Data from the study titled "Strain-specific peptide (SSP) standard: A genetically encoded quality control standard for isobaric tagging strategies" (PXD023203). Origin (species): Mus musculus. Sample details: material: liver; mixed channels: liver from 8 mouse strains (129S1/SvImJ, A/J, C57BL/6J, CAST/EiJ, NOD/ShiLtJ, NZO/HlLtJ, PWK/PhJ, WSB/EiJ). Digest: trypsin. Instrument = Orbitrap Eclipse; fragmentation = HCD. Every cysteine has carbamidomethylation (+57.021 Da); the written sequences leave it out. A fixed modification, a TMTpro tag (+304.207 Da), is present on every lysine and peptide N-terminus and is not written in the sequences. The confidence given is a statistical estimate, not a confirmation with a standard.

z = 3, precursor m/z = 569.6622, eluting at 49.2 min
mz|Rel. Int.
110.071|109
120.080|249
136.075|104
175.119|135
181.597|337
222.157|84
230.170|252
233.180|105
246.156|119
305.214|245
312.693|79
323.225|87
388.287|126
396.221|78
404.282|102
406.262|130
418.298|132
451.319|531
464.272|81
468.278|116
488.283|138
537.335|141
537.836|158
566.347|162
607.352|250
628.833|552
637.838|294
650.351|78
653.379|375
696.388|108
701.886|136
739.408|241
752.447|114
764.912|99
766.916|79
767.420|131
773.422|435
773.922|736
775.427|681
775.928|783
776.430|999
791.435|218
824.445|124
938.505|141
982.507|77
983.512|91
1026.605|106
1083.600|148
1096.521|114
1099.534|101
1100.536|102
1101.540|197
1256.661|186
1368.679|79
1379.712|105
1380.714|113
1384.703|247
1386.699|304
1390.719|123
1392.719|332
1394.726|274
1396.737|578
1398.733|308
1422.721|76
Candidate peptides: {"YRPSFVSDK": "secure"}
Modifications: only the fixed ones | Chemical formula: C66[13C]14H125N15[15N]4O21 | Monoisotopic mass: 1705.9649 Da | Bond coverage: 6 of 8
Ions assigned:
m/z 120.080: immonium F
m/z 136.075: immonium Y
m/z 305.214: whole tag
m/z 312.693: b2^2
m/z 396.221: b4-17^2
m/z 451.319: y1
m/z 468.278: b1
m/z 566.347: y2
m/z 607.352: b2-17
m/z 628.833: b8^2
m/z 653.379: y3
m/z 752.447: y4
m/z 791.435: b4-17
m/z 938.505: b5-17
m/z 1083.600: y7
m/z 1256.661: b8